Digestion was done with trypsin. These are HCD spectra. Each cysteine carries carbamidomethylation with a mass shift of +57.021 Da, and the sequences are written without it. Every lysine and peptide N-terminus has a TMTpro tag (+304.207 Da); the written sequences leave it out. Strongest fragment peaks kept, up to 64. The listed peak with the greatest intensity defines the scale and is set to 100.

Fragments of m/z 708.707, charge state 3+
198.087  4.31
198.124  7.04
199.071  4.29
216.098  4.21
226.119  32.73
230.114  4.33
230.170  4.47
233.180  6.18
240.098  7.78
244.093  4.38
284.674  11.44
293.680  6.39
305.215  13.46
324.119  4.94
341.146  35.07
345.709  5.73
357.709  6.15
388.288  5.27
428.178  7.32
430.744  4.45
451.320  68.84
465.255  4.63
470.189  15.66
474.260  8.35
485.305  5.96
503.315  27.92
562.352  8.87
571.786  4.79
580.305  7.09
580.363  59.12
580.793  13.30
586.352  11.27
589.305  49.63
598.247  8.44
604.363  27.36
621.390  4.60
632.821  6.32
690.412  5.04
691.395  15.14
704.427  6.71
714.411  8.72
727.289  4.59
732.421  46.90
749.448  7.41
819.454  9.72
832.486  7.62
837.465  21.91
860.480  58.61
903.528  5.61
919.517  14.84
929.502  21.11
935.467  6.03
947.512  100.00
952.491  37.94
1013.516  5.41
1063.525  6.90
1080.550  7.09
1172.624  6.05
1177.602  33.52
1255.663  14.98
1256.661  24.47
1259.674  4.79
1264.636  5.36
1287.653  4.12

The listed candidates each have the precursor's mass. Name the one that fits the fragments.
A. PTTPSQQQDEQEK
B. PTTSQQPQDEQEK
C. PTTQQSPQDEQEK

Chosen: C (PTTQQSPQDEQEK). The matched b and y ions number 9 for A, 14 for B and 16 for C.

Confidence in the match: confident
Matched peaks: 198.09 (int. QS-H2O); 198.12 (int. PQ-CO); 216.10 (int. QS); 226.12 (int. PQ); 230.11 (int. TQ); 244.09 (int. QD); 305.22 (cleaved tag); 341.15 (int. PQD); 345.71 (y(3)-H2O++); 428.18 (int. SPQD); 451.32 (y(1)+); 470.19 (int. PQDE); 485.31 (b(2)-H2O+); 503.32 (b(2)+); 562.35 (y(2)-H2O+); 580.31 (y(7)-H2O++); 580.36 (y(2)+); 580.79 (y(7)-NH3++); 586.35 (b(3)-H2O+); 589.31 (y(7)++); 598.25 (int. PQDEQ); 604.36 (b(3)+); 632.82 (y(8)++); 690.41 (y(3)-H2O+); 691.40 (y(3)-NH3+); 704.43 (a(4)+); 714.41 (b(4)-H2O+); 727.29 (int. PQDEQE); 732.42 (b(4)+); 819.45 (y(4)-H2O+); 832.49 (a(5)+); 837.47 (y(4)+); 860.48 (b(5)+); 919.52 (a(6)+); 929.50 (b(6)-H2O+); 935.47 (y(5)-NH3+); 947.51 (b(6)+); 952.49 (y(5)+); 1063.53 (y(6)-NH3+); 1080.55 (y(6)+); 1172.62 (b(8)+); 1177.60 (y(7)+); 1264.64 (y(8)+); 1287.65 (b(9)+)